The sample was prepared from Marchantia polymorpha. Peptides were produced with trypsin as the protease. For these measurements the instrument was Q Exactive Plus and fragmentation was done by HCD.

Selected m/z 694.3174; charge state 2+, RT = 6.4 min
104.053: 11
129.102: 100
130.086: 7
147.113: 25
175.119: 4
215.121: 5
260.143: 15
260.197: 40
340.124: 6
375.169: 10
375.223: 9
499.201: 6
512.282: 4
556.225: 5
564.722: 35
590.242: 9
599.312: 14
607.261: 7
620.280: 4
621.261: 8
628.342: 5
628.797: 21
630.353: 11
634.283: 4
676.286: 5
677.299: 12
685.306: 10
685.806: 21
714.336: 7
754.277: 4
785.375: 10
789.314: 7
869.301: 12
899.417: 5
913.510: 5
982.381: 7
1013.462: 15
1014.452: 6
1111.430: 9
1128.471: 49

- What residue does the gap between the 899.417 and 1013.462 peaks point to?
  It works out to 114.045, which fits asparagine (N) (residue mass 114.043).

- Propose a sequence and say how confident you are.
  MKDNNADSHDIK (0.99)

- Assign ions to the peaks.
  147.113 -> y1 | 260.197 -> y2 | 375.223 -> y3 | 512.282 -> y4 | 599.312 -> y5 | 714.336 -> y6 | 785.375 -> y7 | 899.417 -> y8 | 1013.462 -> y9 | 1128.471 -> y10 | 628.797 -> y11^2 | 260.143 -> b2 | 375.169 -> b3 | 789.314 -> b7 | 564.722 -> b10^2 | 621.261 -> b11^2 | 129.102 -> y1-H2O | 130.086 -> y1-NH3 | 620.280 -> y11-NH3^2 | 685.306 -> precursor-H2O^2 | 685.806 -> precursor-NH3^2 | 340.124 -> int DSH | 104.053 -> M immonium

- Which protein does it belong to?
  Tubulin-specific chaperone A (AXG93_2982s1120, A0A176VYZ6), residues 40 to 51.

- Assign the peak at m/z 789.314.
  m/z 789.314 corresponds to b7, i.e. the first 7 residues (MKDNNAD), charge 1+.

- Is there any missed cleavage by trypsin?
  The count is 1, after K2.